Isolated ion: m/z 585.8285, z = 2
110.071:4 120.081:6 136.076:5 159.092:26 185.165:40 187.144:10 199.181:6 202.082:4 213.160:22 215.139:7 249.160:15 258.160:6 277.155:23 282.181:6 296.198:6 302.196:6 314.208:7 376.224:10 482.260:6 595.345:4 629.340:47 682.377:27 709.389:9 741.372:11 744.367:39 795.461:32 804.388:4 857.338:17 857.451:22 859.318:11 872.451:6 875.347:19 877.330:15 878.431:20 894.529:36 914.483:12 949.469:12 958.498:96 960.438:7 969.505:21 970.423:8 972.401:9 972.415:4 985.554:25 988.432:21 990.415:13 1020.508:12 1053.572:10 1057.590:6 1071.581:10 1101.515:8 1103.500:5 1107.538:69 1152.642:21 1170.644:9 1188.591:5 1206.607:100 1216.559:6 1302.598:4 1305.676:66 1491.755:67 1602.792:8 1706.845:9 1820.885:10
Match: VLTIDPTEFK(+8) (very strong)
PTMs: a heavy SILAC label on K10
Formula: C48[13C]6H87N9[15N]2O17
Monoisotopic mass: 1169.6423 Da
Precursor mass error: +0.1 ppm
Intensity explained: 27%
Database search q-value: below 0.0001
From protein: Coatomer subunit alpha (COPA, P53621)
Residues: 589-598
Species: Homo sapiens
Precursor neutral mass: 1169.642 Da
Fragment ions: 958.50 (y8), 629.34 (y5), 185.17 (a2), 744.37 (y6), 857.45 (y7), 213.16 (b2), 1053.57 (y9-H2O), 1071.58 (y9), 1170.64 (precursor), 314.21 (b3), 296.20 (b3-H2O), 302.20 (y2), 120.08 (immonium F)

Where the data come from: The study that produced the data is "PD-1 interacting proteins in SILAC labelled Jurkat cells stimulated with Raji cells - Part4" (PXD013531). Source organism: Homo sapiens. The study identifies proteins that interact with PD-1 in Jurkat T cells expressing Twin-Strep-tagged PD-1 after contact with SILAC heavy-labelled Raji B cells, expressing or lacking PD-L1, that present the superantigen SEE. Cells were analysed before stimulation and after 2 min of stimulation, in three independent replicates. Recorded for this sample: strain: Jurkat T cells with heavy-labelled Raji B cells; material: PD-1-OST affinity-purified complexes from cell lysate; extract: Strep-Tactin affinity purification. The digestion used trypsin. Data were collected on Orbitrap Fusion Lumos. Fragment m/z values are singly charged equivalents where a charge could be assigned, and as recorded otherwise.